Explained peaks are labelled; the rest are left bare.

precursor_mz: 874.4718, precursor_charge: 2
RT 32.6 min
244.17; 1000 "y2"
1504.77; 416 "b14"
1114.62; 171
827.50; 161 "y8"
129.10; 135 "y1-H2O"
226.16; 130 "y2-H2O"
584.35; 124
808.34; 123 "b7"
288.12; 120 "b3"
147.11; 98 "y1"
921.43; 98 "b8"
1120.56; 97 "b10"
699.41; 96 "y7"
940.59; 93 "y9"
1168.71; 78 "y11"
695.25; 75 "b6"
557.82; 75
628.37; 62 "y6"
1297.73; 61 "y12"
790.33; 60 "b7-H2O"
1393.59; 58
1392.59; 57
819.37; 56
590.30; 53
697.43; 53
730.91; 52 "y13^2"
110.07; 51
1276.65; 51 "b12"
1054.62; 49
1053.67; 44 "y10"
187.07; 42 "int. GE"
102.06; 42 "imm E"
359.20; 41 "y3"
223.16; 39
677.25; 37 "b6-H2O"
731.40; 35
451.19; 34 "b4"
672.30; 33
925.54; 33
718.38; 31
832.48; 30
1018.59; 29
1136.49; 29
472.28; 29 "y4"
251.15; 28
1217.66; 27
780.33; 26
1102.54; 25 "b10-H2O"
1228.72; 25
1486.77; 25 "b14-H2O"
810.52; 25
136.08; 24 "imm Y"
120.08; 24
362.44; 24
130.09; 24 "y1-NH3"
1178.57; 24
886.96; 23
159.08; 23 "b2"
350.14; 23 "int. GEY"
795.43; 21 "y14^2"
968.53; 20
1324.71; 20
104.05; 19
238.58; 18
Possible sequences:
1) TGEYEDLIKAGVIDPK: high
Chemical formula: C78H126N18O27
Calculated mass: 1746.9040 Da
Precursor error: +14.3 ppm
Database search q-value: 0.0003
Order not fixed by the main ion series: T1-G2, G11-V12

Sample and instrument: Sample conditions: material: cells; genotype: wild type; treatment: electron donor: ethanol; dose: 20 mM; medium: sulfate basal medium with cobalt and vitamin B12; time: mid-exponential phase. Digest: trypsin. The spectra come from Orbitrap Exploris 480, and fragmentation was by HCD.